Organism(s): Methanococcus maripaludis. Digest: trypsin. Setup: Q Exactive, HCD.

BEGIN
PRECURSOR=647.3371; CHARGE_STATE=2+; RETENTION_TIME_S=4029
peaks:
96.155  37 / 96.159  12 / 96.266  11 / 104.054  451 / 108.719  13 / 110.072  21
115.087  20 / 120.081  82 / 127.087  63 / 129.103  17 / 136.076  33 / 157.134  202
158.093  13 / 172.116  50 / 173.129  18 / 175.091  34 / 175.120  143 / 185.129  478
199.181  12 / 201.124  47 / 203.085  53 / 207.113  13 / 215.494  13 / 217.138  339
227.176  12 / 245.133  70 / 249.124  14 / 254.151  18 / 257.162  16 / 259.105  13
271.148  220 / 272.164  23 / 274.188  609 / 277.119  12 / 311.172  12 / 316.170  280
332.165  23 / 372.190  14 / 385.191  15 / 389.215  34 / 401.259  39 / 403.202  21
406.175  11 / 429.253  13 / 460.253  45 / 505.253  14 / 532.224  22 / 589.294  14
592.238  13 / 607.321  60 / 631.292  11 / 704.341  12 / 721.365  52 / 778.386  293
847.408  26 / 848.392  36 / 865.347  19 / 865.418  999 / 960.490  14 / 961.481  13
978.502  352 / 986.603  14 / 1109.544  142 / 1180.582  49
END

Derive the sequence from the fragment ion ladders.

Taking the precursor at m/z 647.3371 with its charge of 2+, we get a neutral mass of 1292.660 Da.

The y-ion series, read from the C-terminus, with a start of 19.018 (water plus a proton):
y1 175.120: +156.102 = R
y2 274.188: +99.068 = V
y3 389.215: +115.027 = D
y4 460.253: +71.038 = A
y5 607.321: +147.068 = F
y6 721.365: +114.044 = N
y7 778.386: +57.021 = G
y8 865.418: +87.032 = S
y9 978.502: +113.084 = L/I
y10 1109.544: +131.042 = M
y11 1180.582: +71.038 = A
Taking the last y ion from MH+ leaves 113.08 = L/I

The b ions, taken from the N-terminus, build up from a proton (1.007):
b2 185.129: +184.122 = perhaps A + L/I (order unknown)
b3 316.170: +131.041 = M
b4 429.253: +113.083 = L/I

The peptide assignment is LAMISGNFADVR, for which the calculated mass is 1292.655 Da. The ladders do not distinguish L from I.

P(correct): 99%
Marked peaks:
175.120	y1 +R
274.188	y2 +V
389.215	y3 +D
460.253	y4 +A
607.321	y5 +F
721.365	y6 +N
778.386	y7 +G
865.418	y8 +S
978.502	y9 +I
1109.544	y10 +M
1180.582	y11 +A
185.129	b2 +LA
316.170	b3 +M
429.253	b4 +I
158.093	y1-NH3
257.162	y2-NH3
372.190	y3-NH3
704.341	y6-NH3
847.408	y8-H2O
848.392	y8-NH3
960.490	y9-H2O
961.481	y9-NH3
157.134	a2
401.259	a4
173.129	internal IS-CO
175.091	internal AM-CO
201.124	internal IS
203.085	internal AM
217.138	internal MI-CO
245.133	internal MI
259.105	internal SGN
332.165	internal MIS
403.202	internal AMIS
406.175	internal SGNF
104.054	imm(M)
120.081	imm(F)